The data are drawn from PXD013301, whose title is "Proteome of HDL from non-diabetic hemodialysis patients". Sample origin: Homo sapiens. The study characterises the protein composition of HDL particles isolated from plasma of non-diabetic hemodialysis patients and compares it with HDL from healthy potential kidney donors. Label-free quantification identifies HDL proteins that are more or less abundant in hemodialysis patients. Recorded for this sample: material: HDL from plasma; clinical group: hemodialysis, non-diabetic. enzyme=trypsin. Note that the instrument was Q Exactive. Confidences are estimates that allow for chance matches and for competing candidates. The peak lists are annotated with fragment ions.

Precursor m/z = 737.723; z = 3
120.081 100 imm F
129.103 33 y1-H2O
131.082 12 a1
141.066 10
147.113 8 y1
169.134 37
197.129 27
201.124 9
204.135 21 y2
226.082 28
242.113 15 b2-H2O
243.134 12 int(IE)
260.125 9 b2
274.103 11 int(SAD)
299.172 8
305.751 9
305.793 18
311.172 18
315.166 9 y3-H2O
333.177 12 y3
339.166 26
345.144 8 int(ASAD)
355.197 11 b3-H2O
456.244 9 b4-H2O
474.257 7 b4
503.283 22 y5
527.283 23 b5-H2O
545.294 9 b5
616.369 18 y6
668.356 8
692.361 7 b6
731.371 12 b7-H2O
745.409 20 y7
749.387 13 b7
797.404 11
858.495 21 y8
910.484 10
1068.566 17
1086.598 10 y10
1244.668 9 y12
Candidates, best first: {"[Carbamidomethyl]-TTLTAFGFASADLIEIGLEGK": "fair"}
Precursor neutral mass: 2210.147 Da